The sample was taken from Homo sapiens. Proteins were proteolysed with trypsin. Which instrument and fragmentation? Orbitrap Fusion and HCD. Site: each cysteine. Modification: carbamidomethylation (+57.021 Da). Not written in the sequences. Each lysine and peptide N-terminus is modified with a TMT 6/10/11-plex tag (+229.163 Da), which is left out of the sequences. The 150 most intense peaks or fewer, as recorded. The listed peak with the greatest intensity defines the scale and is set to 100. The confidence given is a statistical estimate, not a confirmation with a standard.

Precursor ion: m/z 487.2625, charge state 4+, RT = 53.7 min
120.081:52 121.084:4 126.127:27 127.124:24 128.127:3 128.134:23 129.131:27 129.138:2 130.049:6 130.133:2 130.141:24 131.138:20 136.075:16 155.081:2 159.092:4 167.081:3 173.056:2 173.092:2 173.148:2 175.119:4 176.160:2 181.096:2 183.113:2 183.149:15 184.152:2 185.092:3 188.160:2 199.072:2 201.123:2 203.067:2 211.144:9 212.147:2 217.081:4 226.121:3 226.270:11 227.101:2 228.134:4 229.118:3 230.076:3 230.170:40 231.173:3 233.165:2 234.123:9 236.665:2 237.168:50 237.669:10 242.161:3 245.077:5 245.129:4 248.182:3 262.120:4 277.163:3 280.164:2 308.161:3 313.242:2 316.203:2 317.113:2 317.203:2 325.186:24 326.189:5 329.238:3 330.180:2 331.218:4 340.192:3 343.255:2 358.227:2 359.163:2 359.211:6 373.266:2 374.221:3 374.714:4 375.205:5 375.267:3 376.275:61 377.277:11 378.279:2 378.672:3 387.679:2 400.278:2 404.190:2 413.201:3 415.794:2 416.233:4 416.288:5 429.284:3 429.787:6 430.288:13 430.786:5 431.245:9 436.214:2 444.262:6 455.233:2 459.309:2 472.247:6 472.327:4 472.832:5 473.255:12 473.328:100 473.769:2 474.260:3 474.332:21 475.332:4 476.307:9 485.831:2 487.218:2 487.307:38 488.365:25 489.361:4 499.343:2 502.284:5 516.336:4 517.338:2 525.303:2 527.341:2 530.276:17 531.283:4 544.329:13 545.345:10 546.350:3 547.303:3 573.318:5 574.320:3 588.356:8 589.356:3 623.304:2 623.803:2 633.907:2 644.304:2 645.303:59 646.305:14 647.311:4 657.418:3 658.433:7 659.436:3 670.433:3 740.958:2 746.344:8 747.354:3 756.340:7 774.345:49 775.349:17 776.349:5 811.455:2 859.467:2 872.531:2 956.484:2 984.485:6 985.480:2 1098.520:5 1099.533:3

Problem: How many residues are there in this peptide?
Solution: 14 residues.

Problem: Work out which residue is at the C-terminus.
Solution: Lysine, symbol K.

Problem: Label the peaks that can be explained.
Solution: 376.275 = y1 +K | 473.328 = y2 +P | 237.168 = y2++ | 588.356 = y3 +D | 359.211 = b1 +E | 416.233 = b2 +G | 473.255 = b3 +G | 530.276 = b4 +G | 645.303 = b5 +D | 774.345 = b6 +E | 984.485 = b8 +PL | 1098.520 = b9 +N | 756.340 = b6-H2O | 331.218 = a1 | 502.284 = a4 | 956.484 = a8 | 173.056 = internal GD | 183.149 = internal PL-CO | 201.123 = internal LD-CO | 211.144 = internal PL | 217.081 = internal DE-CO | 227.101 = internal EP | 228.134 = internal LN | 229.118 = internal LD | 230.076 = internal GGD | 234.123 = internal NF-CO | 245.077 = internal DE | 262.120 = internal NF | 325.186 = internal PLN | 375.205 = internal LNF | 120.081 = F immonium | 230.170 = cleaved tag | 126.127 = reporter ion | 127.124 = reporter ion | 128.127 = reporter ion | 128.134 = reporter ion | 129.131 = reporter ion | 129.138 = reporter ion | 130.133 = reporter ion | 130.141 = reporter ion | 131.138 = reporter ion | 121.084 = F immonium iso1 | 184.152 = internal PL-CO iso1 | 212.147 = internal PL iso1 | 231.173 = cleaved tag iso1 | 237.669 = y2++ iso1 | 326.189 = internal PLN iso1 | 377.277 = y1 iso1 | 378.279 = y1 iso2 | 474.260 = b3 iso1 | 474.332 = y2 iso1 | 475.332 = y2 iso2 | 531.283 = b4 iso1 | 589.356 = y3 iso1 | 646.305 = b5 iso1 | 647.311 = b5 iso2 | 775.349 = b6 iso1 | 776.349 = b6 iso2 | 985.480 = b8 iso1 | 1099.533 = b9 iso1

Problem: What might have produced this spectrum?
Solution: EGGGDEPLNFLDPK
Est. probability: 99%

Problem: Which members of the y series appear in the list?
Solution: y1, y2 and y3.

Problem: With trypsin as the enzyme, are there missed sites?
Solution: Missed sites: 0.

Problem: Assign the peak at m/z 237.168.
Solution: The identity of the m/z 237.168 peak is y2++: the last 2 residues (PK), charge 2+.

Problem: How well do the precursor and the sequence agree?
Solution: Calculation gives m/z 487.2622, hence an error of +0.5 ppm.